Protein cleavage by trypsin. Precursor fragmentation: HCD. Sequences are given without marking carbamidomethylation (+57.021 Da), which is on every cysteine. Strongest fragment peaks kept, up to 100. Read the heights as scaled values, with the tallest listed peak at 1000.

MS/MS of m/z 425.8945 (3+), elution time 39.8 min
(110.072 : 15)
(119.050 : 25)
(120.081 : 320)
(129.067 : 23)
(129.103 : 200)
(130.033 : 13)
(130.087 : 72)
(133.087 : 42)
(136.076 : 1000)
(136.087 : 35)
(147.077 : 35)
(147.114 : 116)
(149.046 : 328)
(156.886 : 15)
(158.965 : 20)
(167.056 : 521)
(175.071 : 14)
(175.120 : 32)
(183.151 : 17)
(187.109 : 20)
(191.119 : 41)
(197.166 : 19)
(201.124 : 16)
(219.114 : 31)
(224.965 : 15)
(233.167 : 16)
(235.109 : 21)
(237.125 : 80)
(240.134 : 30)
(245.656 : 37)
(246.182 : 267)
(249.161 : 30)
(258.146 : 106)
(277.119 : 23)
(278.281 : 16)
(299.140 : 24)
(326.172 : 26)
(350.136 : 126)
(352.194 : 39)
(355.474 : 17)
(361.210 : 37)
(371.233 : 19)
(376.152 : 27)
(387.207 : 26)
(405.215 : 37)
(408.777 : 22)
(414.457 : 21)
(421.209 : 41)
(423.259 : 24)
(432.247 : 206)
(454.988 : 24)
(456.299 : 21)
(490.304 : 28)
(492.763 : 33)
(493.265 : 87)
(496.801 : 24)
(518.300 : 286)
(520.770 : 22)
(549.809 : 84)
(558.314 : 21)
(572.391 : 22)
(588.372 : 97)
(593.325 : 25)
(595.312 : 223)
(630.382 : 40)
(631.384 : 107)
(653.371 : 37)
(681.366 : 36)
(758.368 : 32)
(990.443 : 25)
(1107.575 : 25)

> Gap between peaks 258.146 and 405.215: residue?
The difference is 147.069, which corresponds to phenylalanine (F), residue mass 147.068.

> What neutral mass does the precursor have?
1274.662 Da, where the mass equals 3 times (m/z − 1.00728).

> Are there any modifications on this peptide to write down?
No.

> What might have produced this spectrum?
KEFIYYADVK
Estimated probability: 99%

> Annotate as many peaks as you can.
y1 (147.114), y2 (246.182), y3 (361.210), y4 (432.247), y5 (595.312), y6 (758.368), b2 (258.146), b3 (405.215), b4 (518.300), b5 (681.366), y1-H2O (129.103), y1-NH3 (130.087), b2-H2O (240.134), b3-H2O (387.207), a4 (490.304), a5 (653.371), int(YA) (235.109), int(EF) (277.119), int(YAD) (350.136), Imm-F (120.081), Imm-Y (136.076)

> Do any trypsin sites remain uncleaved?
1 found, after K1.

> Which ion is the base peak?
m/z 136.076 is Imm-Y: the immonium ion of tyrosine.